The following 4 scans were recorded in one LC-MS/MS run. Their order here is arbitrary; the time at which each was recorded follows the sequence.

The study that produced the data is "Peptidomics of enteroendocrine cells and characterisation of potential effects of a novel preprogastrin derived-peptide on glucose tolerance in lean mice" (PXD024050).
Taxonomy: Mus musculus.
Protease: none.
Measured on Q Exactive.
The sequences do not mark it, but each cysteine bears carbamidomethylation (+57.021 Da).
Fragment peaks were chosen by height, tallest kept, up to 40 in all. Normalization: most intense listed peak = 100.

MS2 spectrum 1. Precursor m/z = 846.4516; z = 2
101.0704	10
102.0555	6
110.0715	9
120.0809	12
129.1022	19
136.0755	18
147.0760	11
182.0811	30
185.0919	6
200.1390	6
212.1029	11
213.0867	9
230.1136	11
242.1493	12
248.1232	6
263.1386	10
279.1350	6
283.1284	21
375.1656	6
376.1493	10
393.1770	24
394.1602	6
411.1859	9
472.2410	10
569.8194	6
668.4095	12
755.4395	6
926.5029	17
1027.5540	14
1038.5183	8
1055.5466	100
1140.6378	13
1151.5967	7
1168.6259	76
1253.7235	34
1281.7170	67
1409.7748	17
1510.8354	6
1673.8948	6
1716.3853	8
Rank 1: IAVREVSGNELIQTY
Posterior probability: 99%
Fragment ions: 182.0811 -> y1; 283.1284 -> y2; 411.1859 -> y3; 668.4095 -> b6; 755.4395 -> b7; 926.5029 -> b9; 1055.5466 -> b10; 1168.6259 -> b11; 1281.7170 -> b12; 1409.7748 -> b13; 393.1770 -> y3-H2O; 394.1602 -> y3-NH3; 1038.5183 -> b10-NH3; 1151.5967 -> b11-NH3; 1027.5540 -> a10; 1140.6378 -> a11; 1253.7235 -> a12; 212.1029 -> internal QT-H2O; 230.1136 -> internal QT; 242.1493 -> internal IQ; 101.0704 -> immonium Q; 102.0555 -> immonium E; 136.0755 -> immonium Y
Eluted at 48.9 min

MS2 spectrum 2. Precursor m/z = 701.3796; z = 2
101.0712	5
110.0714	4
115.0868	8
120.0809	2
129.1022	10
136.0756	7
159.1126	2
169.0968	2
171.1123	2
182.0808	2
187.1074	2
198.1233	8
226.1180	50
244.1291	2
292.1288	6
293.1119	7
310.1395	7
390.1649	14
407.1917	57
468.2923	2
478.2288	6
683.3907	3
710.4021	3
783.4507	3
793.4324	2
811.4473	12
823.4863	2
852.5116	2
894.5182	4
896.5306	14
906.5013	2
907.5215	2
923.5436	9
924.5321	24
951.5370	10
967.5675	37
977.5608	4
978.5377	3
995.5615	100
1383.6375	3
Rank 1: TPLRSQQLAPQY
Posterior probability: 99%
Fragment ions: 182.0808 -> y1; 310.1395 -> y2; 407.1917 -> y3; 478.2288 -> y4; 468.2923 -> b4; 811.4473 -> b7; 924.5321 -> b8; 995.5615 -> b9; 292.1288 -> y2-H2O; 293.1119 -> y2-NH3; 390.1649 -> y3-NH3; 793.4324 -> b7-H2O; 977.5608 -> b9-H2O; 978.5377 -> b9-NH3; 171.1123 -> a2; 783.4507 -> a7; 896.5306 -> a8; 967.5675 -> a9; 169.0968 -> internal AP; 198.1233 -> internal PQ-CO; 226.1180 -> internal PQ; 101.0712 -> immonium Q; 136.0756 -> immonium Y
Eluted at 37.7 min

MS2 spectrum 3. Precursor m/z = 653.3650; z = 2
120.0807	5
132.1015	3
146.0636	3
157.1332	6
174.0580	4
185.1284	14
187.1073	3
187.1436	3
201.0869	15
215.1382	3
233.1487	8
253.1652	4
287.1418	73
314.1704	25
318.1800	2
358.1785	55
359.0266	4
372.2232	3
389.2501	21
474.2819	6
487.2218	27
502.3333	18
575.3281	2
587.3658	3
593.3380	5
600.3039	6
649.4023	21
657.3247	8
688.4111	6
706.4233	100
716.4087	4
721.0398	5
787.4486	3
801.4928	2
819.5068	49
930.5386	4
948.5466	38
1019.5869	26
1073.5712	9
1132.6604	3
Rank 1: [Acetyl]-MLAELGFIRTI
Posterior probability: 99%
Fragment ions: 132.1015 -> y1; 233.1487 -> y2; 389.2501 -> y3; 502.3333 -> y4; 649.4023 -> y5; 706.4233 -> y6; 819.5068 -> y7; 948.5466 -> y8; 1019.5869 -> y9; 1132.6604 -> y10; 174.0580 -> b1; 287.1418 -> b2; 358.1785 -> b3; 487.2218 -> b4; 600.3039 -> b5; 657.3247 -> b6; 1073.5712 -> b9; 215.1382 -> y2-H2O; 372.2232 -> y3-NH3; 688.4111 -> y6-H2O; 801.4928 -> y7-H2O; 930.5386 -> y8-H2O; 146.0636 -> a1; 157.1332 -> internal LA-CO; 185.1284 -> internal LA; 201.0869 -> internal AE; 314.1704 -> internal LAE; 318.1800 -> internal LGF; 474.2819 -> internal GFIR; 120.0807 -> immonium F
Eluted at 91.2 min

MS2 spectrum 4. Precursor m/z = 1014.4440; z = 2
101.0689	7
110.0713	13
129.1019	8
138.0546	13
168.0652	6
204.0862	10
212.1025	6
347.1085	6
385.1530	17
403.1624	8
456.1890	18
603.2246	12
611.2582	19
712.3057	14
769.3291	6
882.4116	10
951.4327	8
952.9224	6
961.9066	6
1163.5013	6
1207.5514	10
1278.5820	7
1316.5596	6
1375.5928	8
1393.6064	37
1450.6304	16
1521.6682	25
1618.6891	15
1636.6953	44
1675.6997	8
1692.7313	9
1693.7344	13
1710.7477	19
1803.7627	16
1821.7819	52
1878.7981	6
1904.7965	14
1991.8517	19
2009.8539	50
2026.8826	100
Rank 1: [Acetyl]-MQTAHTGLSHTADGADGQTS
Posterior probability: 99%
Fragment ions: 1316.5596 -> y14; 403.1624 -> b3; 611.2582 -> b5; 712.3057 -> b6; 769.3291 -> b7; 882.4116 -> b8; 1207.5514 -> b11; 1278.5820 -> b12; 1393.6064 -> b13; 1450.6304 -> b14; 1521.6682 -> b15; 1636.6953 -> b16; 1693.7344 -> b17; 1821.7819 -> b18; 961.9066 -> b19++; 385.1530 -> b3-H2O; 456.1890 -> b4-H2O; 951.4327 -> b9-H2O; 1375.5928 -> b13-H2O; 1618.6891 -> b16-H2O; 1675.6997 -> b17-H2O; 1803.7627 -> b18-H2O; 1904.7965 -> b19-H2O; 101.0689 -> immonium Q; 110.0713 -> immonium H
Eluted at 35.2 min